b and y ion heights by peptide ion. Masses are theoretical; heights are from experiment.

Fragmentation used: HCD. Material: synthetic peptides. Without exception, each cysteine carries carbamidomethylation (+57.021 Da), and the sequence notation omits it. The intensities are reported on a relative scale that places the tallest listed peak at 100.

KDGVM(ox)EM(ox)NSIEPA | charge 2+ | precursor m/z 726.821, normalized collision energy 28
187.1077:100.00 <y_2>;244.1292:1.27 <b_2>;316.1503:5.32 <y_3>;400.2191:1.35 <b_4>;512.7073:9.82 <b_9^2+>
547.2545:2.03 <b_5>;569.2494:1.12 <b_10^2+>;633.7707:1.79 <b_11^2+>;676.2971:1.66 <b_6>;682.2971:1.03 <b_12^2+>
823.3325:1.29 <b_7>;937.3754:2.83 <b_8>;1024.4073:5.19 <b_9>;1137.4915:7.64 <b_10>;1266.5341:25.44 <b_11>

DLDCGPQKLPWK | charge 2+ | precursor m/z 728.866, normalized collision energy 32
147.1128:31.64 <y_1>;229.1183:28.27 <b_2>;333.1921:31.05 <y_2>;344.1452:17.96 <b_3>;430.2449:100.00 <y_3>
448.7713:5.05 <y_7^2+>;457.7055:2.48 <b_8^2+>;477.2820:6.07 <y_8^2+>;504.1759:2.77 <b_4>;514.2475:1.05 <b_9^2+>
543.3289:18.18 <y_4>;557.2973:28.32 <y_9^2+>;561.1973:6.10 <b_5>;562.7739:2.06 <b_10^2+>;614.8108:19.25 <y_10^2+>
655.8135:0.86 <b_11^2+>;658.2501:1.65 <b_6>;671.3528:4.16 <y_11^2+>;671.4239:3.96 <y_5>;786.3087:6.96 <b_7>
896.5353:11.83 <y_7>;914.4036:8.67 <b_8>;953.5567:16.78 <y_8>;1027.4877:29.98 <b_9>;1113.5874:7.35 <y_9>
1124.5405:2.44 <b_10>;1228.6143:7.20 <y_10>;1310.6198:4.82 <b_11>

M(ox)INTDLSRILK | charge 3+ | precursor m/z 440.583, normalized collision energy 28
147.1128:27.56 <y_1>;260.1969:7.21 <y_2>;261.1267:12.50 <b_2>;265.1947:1.31 <y_4^2+>;308.7107:10.53 <y_5^2+>
365.2527:46.46 <y_6^2+>;373.2809:2.08 <y_3>;375.1697:3.24 <b_3>;422.7662:23.14 <y_7^2+>;473.2900:30.93 <y_8^2+>
474.2344:6.17 <b_8^2+>;476.2173:1.20 <b_4>;529.3820:2.71 <y_4>;530.3115:100.00 <y_9^2+>;586.8535:20.89 <y_10^2+>
591.2443:2.48 <b_5>;616.4141:11.94 <y_5>;729.4981:7.22 <y_6>;844.5251:9.38 <y_7>;945.5728:3.46 <y_8>
1059.6157:0.81 <y_9>

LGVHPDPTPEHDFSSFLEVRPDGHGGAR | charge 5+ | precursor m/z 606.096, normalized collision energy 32
171.1128:56.79 <b_2>;175.1190:82.86 <y_1>;249.1326:16.46 <y_5^2+>;270.1812:16.25 <b_3>;277.6433:51.81 <y_6^2+>
303.1775:9.45 <y_3>;310.1635:10.30 <b_6^2+>;341.1811:41.63 <y_10^3+>;360.1990:84.52 <y_4>;407.2401:68.31 <b_4>
421.8899:23.25 <y_12^3+>;461.7337:10.57 <y_9^2+>;511.2679:100.00 <y_10^2+>;554.2794:24.30 <y_6>;575.7892:84.08 <y_11^2+>
590.7909:9.98 <b_11^2+>;619.3198:69.09 <b_6>;632.3312:71.97 <y_12^2+>;648.3044:42.36 <b_12^2+>;661.9855:51.51 <y_18^3+>
705.8655:43.46 <y_13^2+>;737.3506:49.37 <y_20^3+>;749.3815:41.46 <y_14^2+>;766.3591:22.97 <y_8>;792.8975:52.59 <y_15^2+>
803.3841:35.23 <y_22^3+>;817.4203:21.26 <b_8>;866.4317:22.27 <y_16^2+>;923.9452:24.88 <y_17^2+>;992.4746:14.89 <y_18^2+>

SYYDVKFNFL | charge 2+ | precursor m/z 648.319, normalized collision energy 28
132.1019:18.79 <y_1>;251.1026:71.73 <b_2>;279.1703:18.64 <y_2>;414.1660:5.79 <b_3>;523.2713:4.69 <y_8^2+>
529.1929:17.48 <b_4>;540.2817:3.69 <y_4>;628.2613:5.79 <b_5>;668.3766:35.42 <y_5>;882.4720:53.42 <y_7>
903.4247:6.58 <b_7>;1017.4677:33.89 <b_8>;1045.5353:100.00 <y_8>;1164.5360:10.60 <b_9>

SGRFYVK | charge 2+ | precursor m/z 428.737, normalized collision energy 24
145.0608:1.58 <b_2>;147.1128:99.07 <y_1>;246.1812:16.87 <y_2>;301.1619:4.82 <b_3>;306.1505:8.97 <b_5^2+>
355.6847:3.30 <b_6^2+>;356.7107:0.80 <y_5^2+>;385.2214:1.95 <y_6^2+>;409.2445:1.99 <y_3>;448.2303:4.53 <b_4>
556.3130:2.89 <y_4>;611.2936:51.37 <b_5>;710.3621:100.00 <b_6>;712.4141:0.41 <y_5>;769.4355:0.60 <y_6>

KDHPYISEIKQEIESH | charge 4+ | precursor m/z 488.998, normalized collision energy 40
156.0768:100.00 <y_1>;191.0977:2.13 <b_3^2+>;243.1088:47.68 <y_2>;244.1292:4.24 <b_2>;321.1557:2.98 <b_5^2+>
372.1514:16.52 <y_3>;377.6978:1.66 <b_6^2+>;381.1881:28.86 <b_3>;421.2138:1.77 <b_7^2+>;435.7194:6.68 <y_7^2+>
478.2408:2.57 <b_4>;485.2354:15.59 <y_4>;485.7351:1.17 <b_8^2+>;492.2614:4.29 <y_8^2+>;600.2988:6.27 <y_10^2+>
614.2780:10.48 <y_5>;641.3042:7.92 <b_5>;656.8408:1.41 <y_11^2+>;738.3724:1.30 <y_12^2+>;742.3366:8.23 <y_6>
754.3882:2.28 <b_6>;841.4203:1.03 <b_7>;870.4316:10.80 <y_7>;970.4629:4.17 <b_8>;983.5156:2.45 <y_8>
1083.5470:1.53 <b_9>;1199.5902:2.08 <y_10>